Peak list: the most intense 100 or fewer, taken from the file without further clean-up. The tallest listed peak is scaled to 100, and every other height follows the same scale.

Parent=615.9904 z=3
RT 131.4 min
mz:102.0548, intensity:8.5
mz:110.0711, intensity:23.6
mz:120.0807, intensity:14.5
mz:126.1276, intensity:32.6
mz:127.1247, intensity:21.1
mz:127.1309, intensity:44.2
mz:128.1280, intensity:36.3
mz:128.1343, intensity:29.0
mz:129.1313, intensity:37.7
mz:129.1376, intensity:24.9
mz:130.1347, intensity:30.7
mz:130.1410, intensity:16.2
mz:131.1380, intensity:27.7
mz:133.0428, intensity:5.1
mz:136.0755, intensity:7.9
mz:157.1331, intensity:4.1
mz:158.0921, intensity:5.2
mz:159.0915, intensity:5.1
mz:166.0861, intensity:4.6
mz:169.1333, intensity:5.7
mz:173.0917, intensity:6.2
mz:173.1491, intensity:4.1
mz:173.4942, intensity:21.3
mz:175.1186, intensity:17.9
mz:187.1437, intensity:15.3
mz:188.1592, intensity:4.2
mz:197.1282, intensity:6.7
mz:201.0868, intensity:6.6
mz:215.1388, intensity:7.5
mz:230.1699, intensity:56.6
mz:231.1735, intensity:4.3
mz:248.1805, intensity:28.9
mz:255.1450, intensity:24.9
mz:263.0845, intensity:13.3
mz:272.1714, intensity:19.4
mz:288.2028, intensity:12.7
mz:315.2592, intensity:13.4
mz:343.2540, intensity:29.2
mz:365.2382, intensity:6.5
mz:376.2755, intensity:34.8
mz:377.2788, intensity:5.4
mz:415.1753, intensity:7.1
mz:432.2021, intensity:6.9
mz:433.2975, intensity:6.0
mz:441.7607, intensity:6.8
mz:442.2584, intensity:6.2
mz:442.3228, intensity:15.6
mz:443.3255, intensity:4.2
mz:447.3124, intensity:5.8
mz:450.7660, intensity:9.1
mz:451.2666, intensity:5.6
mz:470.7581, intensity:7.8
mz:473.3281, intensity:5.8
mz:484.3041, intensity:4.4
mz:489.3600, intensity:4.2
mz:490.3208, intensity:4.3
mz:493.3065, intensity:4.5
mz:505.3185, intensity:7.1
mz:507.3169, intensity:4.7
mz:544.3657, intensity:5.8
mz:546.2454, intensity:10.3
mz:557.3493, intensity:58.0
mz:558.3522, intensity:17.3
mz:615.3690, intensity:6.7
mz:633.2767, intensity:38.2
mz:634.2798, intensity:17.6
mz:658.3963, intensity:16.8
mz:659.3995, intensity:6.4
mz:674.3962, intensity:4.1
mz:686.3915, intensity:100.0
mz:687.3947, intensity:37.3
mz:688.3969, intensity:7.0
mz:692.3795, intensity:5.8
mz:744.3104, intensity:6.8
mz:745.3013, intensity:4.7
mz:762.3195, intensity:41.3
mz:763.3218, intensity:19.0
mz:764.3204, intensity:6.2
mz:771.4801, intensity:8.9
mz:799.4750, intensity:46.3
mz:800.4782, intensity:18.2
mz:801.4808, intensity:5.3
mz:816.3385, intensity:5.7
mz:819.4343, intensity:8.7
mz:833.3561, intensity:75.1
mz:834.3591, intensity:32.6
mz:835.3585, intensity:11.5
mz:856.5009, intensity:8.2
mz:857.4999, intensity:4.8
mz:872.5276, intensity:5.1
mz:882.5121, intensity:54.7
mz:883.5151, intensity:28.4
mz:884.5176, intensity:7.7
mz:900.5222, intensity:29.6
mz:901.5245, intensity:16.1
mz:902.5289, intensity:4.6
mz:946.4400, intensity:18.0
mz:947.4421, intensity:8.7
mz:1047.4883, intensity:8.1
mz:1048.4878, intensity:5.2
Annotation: 175.1186 y1, 272.1714 y2, 432.2021 y3, 546.2454 y4, 633.2767 y5, 762.3195 y6, 833.3561 y7, 946.4400 y8, 1047.4883 y9, 343.2540 b1, 442.3228 b2, 557.3493 b3, 686.3915 b4, 799.4750 b5, 900.5222 b6, 158.0921 y1-NH3, 255.1450 y2-NH3, 415.1753 y3-NH3, 744.3104 y6-H2O, 882.5121 b6-H2O, 315.2592 a1, 658.3963 a4, 771.4801 a5, 872.5276 a6, 173.0917 int. AE-CO, 187.1437 int. LT-CO, 197.1282 int. LT-H2O, 201.0868 int. AE, 215.1388 int. LT, 102.0548 imm. E, 133.0428 imm. C(cam), 230.1699 cleaved tag, 126.1276 reporter, 127.1247 reporter, 127.1309 reporter, 128.1280 reporter, 128.1343 reporter, 129.1313 reporter, 129.1376 reporter, 130.1347 reporter, 130.1410 reporter, 131.1380 reporter, 231.1735 cleaved tag M+1, 443.3255 b2 M+1, 558.3522 b3 M+1, 634.2798 y5 M+1, 659.3995 a4 M+1, 687.3947 b4 M+1, 688.3969 b4 M+2, 763.3218 y6 M+1, 764.3204 y6 M+2, 800.4782 b5 M+1, 801.4808 b5 M+2, 834.3591 y7 M+1, 835.3585 y7 M+2, 883.5151 b6-H2O M+1, 884.5176 b6-H2O M+2, 901.5245 b6 M+1, 902.5289 b6 M+2, 947.4421 y8 M+1, 1048.4878 y9 M+1
Peptide: [TMT6plex]-IVDELTIAESNC[Carbamidomethyl]PR, 99%
Modifications: a TMT 6/10/11-plex tag on the N-terminus and carbamidomethylation on C12
Calculated monoisotopic mass: 1844.9505 Da
Precursor error: -0.6 ppm
Matched intensity: 80%
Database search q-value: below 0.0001
Neutral mass: 1844.949 Da

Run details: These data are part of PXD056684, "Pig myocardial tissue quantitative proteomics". The material is from Sus scrofa domesticus. Sample details: strain: Large White; material: myocardial tissue. enzyme=trypsin. Fragmentation was carried out by HCD, with Orbitrap Fusion as the instrument.